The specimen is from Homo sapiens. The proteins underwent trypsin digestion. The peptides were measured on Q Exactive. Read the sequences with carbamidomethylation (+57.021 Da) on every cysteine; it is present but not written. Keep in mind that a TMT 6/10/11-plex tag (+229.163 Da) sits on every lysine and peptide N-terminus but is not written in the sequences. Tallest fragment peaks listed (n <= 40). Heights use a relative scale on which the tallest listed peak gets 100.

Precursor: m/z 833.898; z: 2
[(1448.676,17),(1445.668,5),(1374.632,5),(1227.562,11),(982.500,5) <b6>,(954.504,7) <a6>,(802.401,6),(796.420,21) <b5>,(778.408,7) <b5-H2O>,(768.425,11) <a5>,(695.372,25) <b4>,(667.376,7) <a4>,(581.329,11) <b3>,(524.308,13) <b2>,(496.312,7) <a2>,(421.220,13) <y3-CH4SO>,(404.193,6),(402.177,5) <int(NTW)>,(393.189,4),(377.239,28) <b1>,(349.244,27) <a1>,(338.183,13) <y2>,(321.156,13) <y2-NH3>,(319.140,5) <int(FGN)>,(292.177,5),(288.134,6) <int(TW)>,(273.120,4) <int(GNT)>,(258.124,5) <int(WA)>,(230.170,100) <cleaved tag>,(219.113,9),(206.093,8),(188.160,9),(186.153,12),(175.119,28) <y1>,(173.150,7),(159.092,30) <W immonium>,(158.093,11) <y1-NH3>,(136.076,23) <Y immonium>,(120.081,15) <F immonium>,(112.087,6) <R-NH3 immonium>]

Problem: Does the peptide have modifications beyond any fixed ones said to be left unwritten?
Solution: Yes, oxidation on M9.

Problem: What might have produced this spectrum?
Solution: FFGNTWAEM(+15.99)YR (near certain)

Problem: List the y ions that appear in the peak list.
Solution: y1 and y2.

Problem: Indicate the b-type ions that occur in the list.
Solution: b1, b2, b3, b4, b5 and b6.

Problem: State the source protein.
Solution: Aldo-keto reductase family 7 member A3 (AKR7A3, O95154), residues 223 to 233.

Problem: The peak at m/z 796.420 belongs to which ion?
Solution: That's b5 at m/z 796.420, in other words the first 5 residues (FFGNT), charge 1+.